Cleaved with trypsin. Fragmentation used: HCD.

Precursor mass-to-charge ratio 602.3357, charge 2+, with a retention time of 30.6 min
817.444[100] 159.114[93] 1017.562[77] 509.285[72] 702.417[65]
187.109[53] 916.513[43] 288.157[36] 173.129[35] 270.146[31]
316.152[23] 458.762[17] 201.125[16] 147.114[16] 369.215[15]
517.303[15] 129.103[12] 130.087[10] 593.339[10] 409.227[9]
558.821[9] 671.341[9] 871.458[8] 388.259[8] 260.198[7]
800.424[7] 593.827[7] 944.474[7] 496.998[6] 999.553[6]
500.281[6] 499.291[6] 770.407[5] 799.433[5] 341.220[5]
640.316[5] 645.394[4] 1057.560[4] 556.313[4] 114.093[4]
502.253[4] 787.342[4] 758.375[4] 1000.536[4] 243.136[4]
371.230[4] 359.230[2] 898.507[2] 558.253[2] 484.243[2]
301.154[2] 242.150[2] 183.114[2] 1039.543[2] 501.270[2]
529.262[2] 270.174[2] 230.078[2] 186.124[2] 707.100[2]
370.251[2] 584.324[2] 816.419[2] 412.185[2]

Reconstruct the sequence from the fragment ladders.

The precursor m/z of 602.3357 at charge 2+ translates to a neutral mass of 1202.657 Da.

Reading the y ions from the C-terminus, with water plus a proton (19.018) as the start:
y1 147.114: +128.096 = K
y2 260.198: +113.084 = L/I
y3 388.259: +128.061 = Q
y4 517.303: +129.044 = E
y5 645.394: +128.091 = K
y6 702.417: +57.023 = G
y7 817.444: +115.027 = a mass that would fit D
y8 916.513: +99.069 = V
y9 1017.562: +101.049 = T
Taking the last y ion from MH+ leaves 186.10 = tentatively S + V, order unknown

b series, N-terminal end first, starting from the mass of a proton (1.007):
b2 187.109: +186.102 = tentatively S + V, order unknown
b3 288.157: +101.048 = T
b5 502.253: +214.096 = tentatively D + V, order unknown
b 816.419: +314.166 = tentatively K + W, order unknown
b 944.474: +128.055 = Q
b 1057.560: +113.086 = L/I
From the last b ion to the whole peptide (MH+ - H2O): 128.09 = K

The steps fix <gap 186.102>TV<gap 115.027>GKEQLK, where a mass stands for residues that they leave open. Mass does not tell L from I, so L stands for either.

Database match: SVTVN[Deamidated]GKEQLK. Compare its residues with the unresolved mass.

- SV: calculated 186.100, observed 186.102
- N[Deamidated]: calculated 115.027, observed 115.027
Total: 1202.651 Da calculated, 1202.657 Da from the precursor.

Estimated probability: 0.99
Identified fragments: y1-H2O = 129.103; y1-NH3 = 130.087; y1 = 147.114; a2 = 159.114; internal VT-CO = 173.129; internal VT-H2O = 183.114; internal GK = 186.124; b2 = 187.109; internal VT = 201.125; internal QL = 242.150; y2 = 260.198; b3-H2O = 270.146; b3 = 288.157; internal N[Deamidated]GK = 301.154; internal TVN[Deamidated] = 316.152; b4-H2O = 369.215; y3-NH3 = 371.230; y3 = 388.259; y7++ = 409.227; y8++ = 458.762; b5-H2O = 484.243; y4-H2O = 499.291; b5 = 502.253; y9++ = 509.285; y4 = 517.303; y10++ = 558.821; parent-NH3++ = 593.827; y5 = 645.394; y6 = 702.417; y7-H2O = 799.433; y7-NH3 = 800.424; b8 = 816.419; y7 = 817.444; y8-H2O = 898.507; y8 = 916.513; b9 = 944.474; y9-H2O = 999.553; y9-NH3 = 1000.536; y9 = 1017.562; b10-H2O = 1039.543; b10 = 1057.560